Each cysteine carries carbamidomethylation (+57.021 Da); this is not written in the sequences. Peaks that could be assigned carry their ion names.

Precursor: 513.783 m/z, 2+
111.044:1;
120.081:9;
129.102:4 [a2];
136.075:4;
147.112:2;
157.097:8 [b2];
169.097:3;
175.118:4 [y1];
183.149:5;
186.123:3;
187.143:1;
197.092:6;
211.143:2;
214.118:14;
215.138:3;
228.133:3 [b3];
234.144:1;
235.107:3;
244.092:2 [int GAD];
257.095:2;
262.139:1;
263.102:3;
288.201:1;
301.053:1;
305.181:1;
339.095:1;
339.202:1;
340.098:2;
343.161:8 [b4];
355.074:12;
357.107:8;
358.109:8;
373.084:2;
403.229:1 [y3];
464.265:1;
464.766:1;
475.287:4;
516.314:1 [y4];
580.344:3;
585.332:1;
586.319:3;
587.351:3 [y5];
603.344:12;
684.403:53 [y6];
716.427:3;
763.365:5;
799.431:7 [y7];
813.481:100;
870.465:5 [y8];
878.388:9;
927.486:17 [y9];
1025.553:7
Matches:
1. VGADPALLDR, probability 0.99
Monoisotopic mass: 1025.5506 Da | Matched intensity: 31% | Cleavages seen: 8 of 9 | Organism: Homo sapiens | Observed mass: 1025.551 Da | Order not shown by the fragments: L8-D9

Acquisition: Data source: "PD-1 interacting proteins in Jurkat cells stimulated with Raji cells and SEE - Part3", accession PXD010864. Species sampled: Homo sapiens. Sample details: strain: Jurkat T cells with Raji B cells; material: cell lysate; extract: Strep-Tactin affinity purification of PD-1 complexes. The proteins had been digested by trypsin. The instrument used was Orbitrap Fusion Lumos. Peaks come from MaxQuant's processed lists, in which most multiply charged fragments are given as 1+.